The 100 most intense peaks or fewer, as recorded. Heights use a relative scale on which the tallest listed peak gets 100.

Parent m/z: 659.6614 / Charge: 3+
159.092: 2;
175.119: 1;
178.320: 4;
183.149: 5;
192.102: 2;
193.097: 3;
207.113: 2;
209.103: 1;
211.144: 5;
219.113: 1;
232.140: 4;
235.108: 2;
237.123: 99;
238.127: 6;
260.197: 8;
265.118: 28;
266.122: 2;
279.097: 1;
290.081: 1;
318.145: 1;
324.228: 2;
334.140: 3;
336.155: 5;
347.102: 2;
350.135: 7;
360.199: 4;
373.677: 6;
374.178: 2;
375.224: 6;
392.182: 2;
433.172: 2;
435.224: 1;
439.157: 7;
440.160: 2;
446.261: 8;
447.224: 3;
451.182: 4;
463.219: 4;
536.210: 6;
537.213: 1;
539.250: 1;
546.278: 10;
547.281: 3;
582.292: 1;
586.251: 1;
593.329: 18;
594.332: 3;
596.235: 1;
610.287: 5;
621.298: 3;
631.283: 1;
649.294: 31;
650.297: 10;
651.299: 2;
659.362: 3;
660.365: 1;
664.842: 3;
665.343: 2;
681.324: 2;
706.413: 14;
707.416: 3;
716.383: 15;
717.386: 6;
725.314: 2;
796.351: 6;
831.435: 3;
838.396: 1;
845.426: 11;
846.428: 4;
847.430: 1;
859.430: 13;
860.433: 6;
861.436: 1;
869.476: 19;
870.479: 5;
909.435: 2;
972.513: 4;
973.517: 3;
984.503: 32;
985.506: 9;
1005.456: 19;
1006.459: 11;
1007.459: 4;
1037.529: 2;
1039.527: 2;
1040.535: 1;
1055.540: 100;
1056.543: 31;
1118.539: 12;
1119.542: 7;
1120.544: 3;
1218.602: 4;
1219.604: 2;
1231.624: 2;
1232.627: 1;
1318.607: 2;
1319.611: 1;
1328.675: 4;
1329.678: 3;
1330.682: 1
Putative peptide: HADDPLPILC[+57.0215]EGLWQGR
Probability: 99%
Modifications: carbamidomethylation on C10; Formula: C87H133N25O26S; Mass error: +2.5 ppm; Intensity explained: 33%; Cleavages seen: 14 of 16; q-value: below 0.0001
Matched peaks: 159.092 [Imm-W] | 175.119 [y1] | 209.103 [b2] | 232.140 [y2] | 324.228 [internal LPI] | 347.102 [internal C[+57.0215]EG] | 360.199 [y3] | 373.677 [b7++] | 374.178 [b7++ 13C] | 439.157 [b4] | 440.160 [b4 13C] | 536.210 [b5] | 537.213 [b5 13C] | 546.278 [y4] | 547.281 [y4 13C] | 621.298 [a6] | 631.283 [b6-H2O] | 649.294 [b6] | 650.297 [b6 13C] | 651.299 [b6 13C2] | 664.842 [y11++] | 665.343 [y11++ 13C] | 716.383 [y6] | 717.386 [y6 13C] | 831.435 [a8] | 845.426 [y7] | 846.428 [y7 13C] | 847.430 [y7 13C2] | 859.430 [b8] | 860.433 [b8 13C] | 861.436 [b8 13C2] | 972.513 [b9] | 973.517 [b9 13C] | 1005.456 [y8] | 1006.459 [y8 13C] | 1007.459 [y8 13C2] | 1118.539 [y9] | 1119.542 [y9 13C] | 1120.544 [y9 13C2] | 1231.624 [y10] | 1232.627 [y10 13C] | 1318.607 [b12] | 1319.611 [b12 13C] | 1328.675 [y11] | 1329.678 [y11 13C] | 1330.682 [y11 13C2]
Probably mixed in: TYADYLFADLK (2+), giving 260.197 [y2] | 265.118 [b2] | 336.155 [b3] | 375.224 [y3] | 446.261 [y4] | 451.182 [b4] | 593.329 [y5] | 706.413 [y6] | 869.476 [y7] | 984.503 [y8] | 1055.540 [y9] | 1218.602 [y10]

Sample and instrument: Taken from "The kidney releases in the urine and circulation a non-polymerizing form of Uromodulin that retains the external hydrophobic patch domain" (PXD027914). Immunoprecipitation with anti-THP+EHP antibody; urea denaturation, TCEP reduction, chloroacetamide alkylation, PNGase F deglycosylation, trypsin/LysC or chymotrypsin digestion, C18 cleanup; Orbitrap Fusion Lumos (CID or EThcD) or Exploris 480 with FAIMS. Sample conditions: organism: Homo sapiens; method: Orbitrap Fusion Lumos, trypsin digest, EThcD. Proteins were cut into peptides with trypsin. Fragmentation type: HCD.